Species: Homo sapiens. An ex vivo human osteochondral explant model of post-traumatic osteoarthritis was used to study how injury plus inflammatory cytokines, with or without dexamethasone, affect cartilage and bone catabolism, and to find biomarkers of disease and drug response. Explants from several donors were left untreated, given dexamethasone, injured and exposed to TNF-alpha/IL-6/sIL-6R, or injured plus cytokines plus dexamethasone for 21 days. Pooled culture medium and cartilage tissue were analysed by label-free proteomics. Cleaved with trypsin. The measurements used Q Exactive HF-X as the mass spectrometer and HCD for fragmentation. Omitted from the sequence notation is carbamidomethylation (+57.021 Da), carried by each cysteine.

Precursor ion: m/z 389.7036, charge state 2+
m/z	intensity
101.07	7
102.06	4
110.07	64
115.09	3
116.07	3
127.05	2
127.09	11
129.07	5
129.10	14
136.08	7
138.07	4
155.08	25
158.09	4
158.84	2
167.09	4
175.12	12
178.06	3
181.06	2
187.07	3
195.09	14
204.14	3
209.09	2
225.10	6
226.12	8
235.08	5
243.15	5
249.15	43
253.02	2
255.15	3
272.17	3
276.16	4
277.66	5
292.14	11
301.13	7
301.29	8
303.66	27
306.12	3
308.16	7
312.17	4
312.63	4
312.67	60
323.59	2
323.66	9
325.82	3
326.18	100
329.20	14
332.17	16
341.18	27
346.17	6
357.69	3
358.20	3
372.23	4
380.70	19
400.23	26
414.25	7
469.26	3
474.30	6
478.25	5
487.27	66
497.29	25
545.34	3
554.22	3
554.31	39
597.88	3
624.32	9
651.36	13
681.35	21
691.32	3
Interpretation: PGHSAGPR (secure)
Elemental formula: C32H51N13O10 | Monoisotopic mass: 777.3882 Da | Matched intensity: 55% | Backbone bonds with an ion: 7 of 7 | Observed mass: 777.393 Da | Cleavage: one end was not made by the enzyme | Order not fixed by the main ion series: none
Fragment matches: y1 = 175.12, y2 = 272.17, y3 = 329.20, y4 = 400.23, y5 = 487.27, y6 = 624.32, y6^2+ = 312.67, y7 = 681.35, y7^2+ = 341.18, b2 = 155.08, b3 = 292.14, y1-NH3 = 158.09, y2-NH3 = 255.15, y3-NH3 = 312.17, y5-H2O = 469.26, y6-H2O^2+ = 303.66, y7-H2O^2+ = 332.17, a2 = 127.09, prec-H2O^2+ = 380.70, int. AG-CO = 101.07, int. AG = 129.07, int. GH-CO = 167.09, int. GH = 195.09, int. HS = 225.10, int. AGP = 226.12, Imm-H = 110.07